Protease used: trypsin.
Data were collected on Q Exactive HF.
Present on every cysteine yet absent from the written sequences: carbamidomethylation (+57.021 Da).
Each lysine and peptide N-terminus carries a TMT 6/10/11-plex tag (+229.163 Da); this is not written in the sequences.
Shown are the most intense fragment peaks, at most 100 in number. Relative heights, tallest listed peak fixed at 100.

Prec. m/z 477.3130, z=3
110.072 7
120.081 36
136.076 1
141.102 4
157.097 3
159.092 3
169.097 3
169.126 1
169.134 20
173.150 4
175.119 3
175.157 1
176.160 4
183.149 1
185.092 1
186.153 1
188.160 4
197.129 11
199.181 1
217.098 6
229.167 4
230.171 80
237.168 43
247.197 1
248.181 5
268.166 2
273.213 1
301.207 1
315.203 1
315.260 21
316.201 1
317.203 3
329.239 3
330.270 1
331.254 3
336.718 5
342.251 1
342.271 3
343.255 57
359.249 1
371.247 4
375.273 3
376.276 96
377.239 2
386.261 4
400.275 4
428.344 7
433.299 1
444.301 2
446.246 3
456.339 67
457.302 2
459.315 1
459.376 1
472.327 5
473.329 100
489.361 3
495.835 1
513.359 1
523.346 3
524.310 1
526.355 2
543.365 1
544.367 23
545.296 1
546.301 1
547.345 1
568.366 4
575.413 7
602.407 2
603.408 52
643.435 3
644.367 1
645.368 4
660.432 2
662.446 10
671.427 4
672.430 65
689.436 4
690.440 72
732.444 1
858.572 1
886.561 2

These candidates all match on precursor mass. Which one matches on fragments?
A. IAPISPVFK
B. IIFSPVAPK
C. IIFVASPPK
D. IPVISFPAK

B fits best. Matched b and y ion counts: 3 for A, 10 for B, 6 for C and 4 for D.

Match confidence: almost certain
Peak identities: 473.329 y2, 376.276 y1, 230.171 intact tag, 690.440 b4, 456.339 b2, 672.430 b4-H2O, 343.255 b1, 603.408 b3, 237.168 y2++, 120.081 imm F, 544.367 y3, 315.260 a1, 169.134 int. PV-CO, 197.129 int. PV, 662.446 a4, 575.413 a3, 428.344 a2, 141.102 int. AP-CO, 157.097 int. SP-CO, 643.435 y4, 169.097 int. AP, 886.561 b6, 268.166 int. PVA, 526.355 y3-H2O, 858.572 a6, 185.092 int. SP, 359.249 y1-NH3